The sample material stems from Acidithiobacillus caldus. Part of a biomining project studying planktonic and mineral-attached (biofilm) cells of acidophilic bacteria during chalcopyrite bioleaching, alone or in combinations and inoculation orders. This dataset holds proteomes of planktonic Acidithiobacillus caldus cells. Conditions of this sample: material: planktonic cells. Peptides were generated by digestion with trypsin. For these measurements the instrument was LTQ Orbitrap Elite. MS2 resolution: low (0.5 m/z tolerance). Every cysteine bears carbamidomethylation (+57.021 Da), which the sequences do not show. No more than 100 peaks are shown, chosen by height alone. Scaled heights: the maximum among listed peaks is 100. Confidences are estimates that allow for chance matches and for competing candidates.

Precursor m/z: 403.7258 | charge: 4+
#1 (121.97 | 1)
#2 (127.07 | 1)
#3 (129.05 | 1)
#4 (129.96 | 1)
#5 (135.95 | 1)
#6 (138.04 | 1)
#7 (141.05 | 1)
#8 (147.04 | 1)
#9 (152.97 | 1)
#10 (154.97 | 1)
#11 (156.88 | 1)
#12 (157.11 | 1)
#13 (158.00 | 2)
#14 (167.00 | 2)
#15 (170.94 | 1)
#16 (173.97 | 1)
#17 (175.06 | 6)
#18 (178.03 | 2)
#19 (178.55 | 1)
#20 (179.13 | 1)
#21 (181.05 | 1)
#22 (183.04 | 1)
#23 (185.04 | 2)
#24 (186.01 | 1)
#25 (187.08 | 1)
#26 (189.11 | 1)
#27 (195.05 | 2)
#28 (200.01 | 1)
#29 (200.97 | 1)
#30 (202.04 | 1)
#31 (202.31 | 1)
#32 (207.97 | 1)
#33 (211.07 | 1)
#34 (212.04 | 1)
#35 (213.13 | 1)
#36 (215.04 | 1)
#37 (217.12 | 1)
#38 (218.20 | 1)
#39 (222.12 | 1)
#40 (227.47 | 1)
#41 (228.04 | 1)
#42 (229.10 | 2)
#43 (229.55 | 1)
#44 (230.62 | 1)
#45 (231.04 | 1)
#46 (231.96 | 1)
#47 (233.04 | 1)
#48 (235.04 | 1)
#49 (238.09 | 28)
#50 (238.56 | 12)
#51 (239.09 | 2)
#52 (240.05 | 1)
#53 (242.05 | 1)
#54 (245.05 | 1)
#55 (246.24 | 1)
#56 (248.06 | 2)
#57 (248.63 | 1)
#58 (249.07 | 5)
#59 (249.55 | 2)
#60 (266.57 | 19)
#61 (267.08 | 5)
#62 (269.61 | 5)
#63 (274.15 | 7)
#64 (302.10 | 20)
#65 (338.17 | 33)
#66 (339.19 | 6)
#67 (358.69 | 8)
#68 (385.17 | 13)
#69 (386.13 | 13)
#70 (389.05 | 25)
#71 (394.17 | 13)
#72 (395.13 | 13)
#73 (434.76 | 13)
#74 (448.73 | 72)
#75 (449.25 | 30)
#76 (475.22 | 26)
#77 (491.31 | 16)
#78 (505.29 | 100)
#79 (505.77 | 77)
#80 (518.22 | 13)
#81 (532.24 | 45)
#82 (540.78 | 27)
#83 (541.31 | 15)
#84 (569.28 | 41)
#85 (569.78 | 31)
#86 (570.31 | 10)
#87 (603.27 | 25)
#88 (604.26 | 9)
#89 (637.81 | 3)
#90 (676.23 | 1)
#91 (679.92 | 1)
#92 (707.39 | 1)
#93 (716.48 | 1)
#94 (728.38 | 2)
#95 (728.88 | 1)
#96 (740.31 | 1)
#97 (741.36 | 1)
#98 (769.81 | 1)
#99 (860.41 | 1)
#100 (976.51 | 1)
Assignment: RPQRVTSALAGHYR [almost certain, 99%]
Molecular formula: C69H114N26O19; Calculated monoisotopic mass: 1610.8754 Da; Precursor mass error: -0.8 ppm; Bond coverage: 9 of 13; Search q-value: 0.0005; Protein's organism: Acidithiobacillus caldus; Observed mass: 1610.874 Da
Annotated peaks:
m/z 175.06: y1
m/z 238.09: y3++
m/z 266.57: y4++
m/z 269.61: b4++
m/z 302.10: y5++
m/z 338.17: y2
m/z 358.69: y6++
m/z 394.17: y7++
m/z 448.73: b8++
m/z 475.22: y3
m/z 505.29: b9++
m/z 532.24: y4
m/z 540.78: b10++
m/z 569.28: b11++
m/z 603.27: y5
m/z 604.26: y5 13C
m/z 637.81: b12++
m/z 728.38: y13++